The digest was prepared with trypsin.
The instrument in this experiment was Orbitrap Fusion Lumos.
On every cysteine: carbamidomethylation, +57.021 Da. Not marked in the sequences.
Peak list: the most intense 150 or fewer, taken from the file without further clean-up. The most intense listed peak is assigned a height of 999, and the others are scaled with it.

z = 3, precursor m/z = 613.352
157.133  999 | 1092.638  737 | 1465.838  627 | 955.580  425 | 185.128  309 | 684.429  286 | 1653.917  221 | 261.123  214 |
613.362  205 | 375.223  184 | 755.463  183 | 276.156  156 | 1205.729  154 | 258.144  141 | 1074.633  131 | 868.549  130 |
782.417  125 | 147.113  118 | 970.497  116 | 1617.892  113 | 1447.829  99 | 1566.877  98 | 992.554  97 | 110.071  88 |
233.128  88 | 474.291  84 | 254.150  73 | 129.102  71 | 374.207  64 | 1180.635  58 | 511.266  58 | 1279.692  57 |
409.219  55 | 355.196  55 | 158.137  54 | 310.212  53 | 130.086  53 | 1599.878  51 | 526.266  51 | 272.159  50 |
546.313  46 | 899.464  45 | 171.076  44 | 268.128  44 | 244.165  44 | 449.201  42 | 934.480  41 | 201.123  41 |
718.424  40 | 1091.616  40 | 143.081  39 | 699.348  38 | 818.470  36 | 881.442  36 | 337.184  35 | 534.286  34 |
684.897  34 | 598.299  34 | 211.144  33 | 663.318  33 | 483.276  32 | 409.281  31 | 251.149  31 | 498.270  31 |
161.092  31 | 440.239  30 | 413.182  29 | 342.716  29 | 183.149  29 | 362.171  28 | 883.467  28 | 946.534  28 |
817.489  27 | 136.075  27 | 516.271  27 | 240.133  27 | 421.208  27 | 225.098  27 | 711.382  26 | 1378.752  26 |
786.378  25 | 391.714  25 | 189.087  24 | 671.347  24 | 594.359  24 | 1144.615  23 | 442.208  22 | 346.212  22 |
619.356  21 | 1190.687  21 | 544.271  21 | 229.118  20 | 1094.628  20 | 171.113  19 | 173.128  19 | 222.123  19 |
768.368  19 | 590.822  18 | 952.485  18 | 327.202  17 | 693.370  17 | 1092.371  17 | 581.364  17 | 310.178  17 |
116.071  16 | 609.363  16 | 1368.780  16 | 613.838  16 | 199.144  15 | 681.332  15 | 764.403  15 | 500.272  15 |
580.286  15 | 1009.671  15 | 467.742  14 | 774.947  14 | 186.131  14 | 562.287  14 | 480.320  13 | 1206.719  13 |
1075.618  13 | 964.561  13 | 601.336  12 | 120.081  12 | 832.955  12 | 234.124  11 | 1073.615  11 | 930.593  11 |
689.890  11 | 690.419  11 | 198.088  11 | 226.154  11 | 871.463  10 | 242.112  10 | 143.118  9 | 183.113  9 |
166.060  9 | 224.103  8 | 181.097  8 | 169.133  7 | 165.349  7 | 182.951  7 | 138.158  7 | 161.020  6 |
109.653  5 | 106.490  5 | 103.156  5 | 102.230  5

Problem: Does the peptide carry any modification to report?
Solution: None to report.

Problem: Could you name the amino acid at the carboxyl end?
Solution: K, lysine.

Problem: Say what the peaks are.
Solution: 147.113 [y1], 276.156 [y2], 375.223 [y3], 474.291 [y4], 684.429 [y6], 342.716 [y6²⁺], 755.463 [y7], 868.549 [y8], 955.580 [y9], 1092.638 [y10], 1205.729 [y11], 1368.780 [y12], 684.897 [y12²⁺], 1465.838 [y13], 1566.877 [y14], 1653.917 [y15], 185.128 [b2], 272.159 [b3], 883.467 [b8], 970.497 [b9], 129.102 [y1-H2O], 130.086 [y1-NH3], 258.144 [y2-H2O], 1074.633 [y10-H2O], 1075.618 [y10-NH3], 594.359 [y11-H2O²⁺], 1447.829 [y13-H2O], 774.947 [y14-H2O²⁺], 254.150 [b3-H2O], 355.196 [b4-H2O], 952.485 [b9-H2O], 157.133 [a2], 244.165 [a3], 161.092 [internal-ST-CO], 171.076 [internal-ST-H2O], 173.128 [internal-LS-CO], 183.113 [internal-LS-H2O], 183.149 [internal-PI-CO], 189.087 [internal-ST], 199.144 [internal-VV], 201.123 [internal-LS], 211.144 [internal-PI], 225.098 [internal-HS], 229.118 [internal-VE], 233.128 [internal-PY-CO], 251.149 [internal-IH], 261.123 [internal-PY], 310.212 [internal-PIV], 362.171 [internal-TPY], 374.207 [internal-PYI], 409.219 [internal-HSLA], 409.281 [internal-PIVV], 449.201 [internal-STPY], 511.266 [internal-PYIH], 598.299 [internal-PYIHS], 711.382 [internal-PYIHSL], 110.071 [H immonium], 136.075 [Y immonium], 158.137 [a2 M+1], 186.131 [b2 M+1]

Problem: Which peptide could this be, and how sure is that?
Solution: ALSTPYIHSLAPIVVEK (near certain)

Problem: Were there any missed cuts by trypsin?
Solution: None were missed.

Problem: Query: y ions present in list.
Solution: y1, y2, y3, y4, y6, y7, y8, y9, y10, y11, y12, y13, y14 and y15.

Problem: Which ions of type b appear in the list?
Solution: b2, b3, b8 and b9.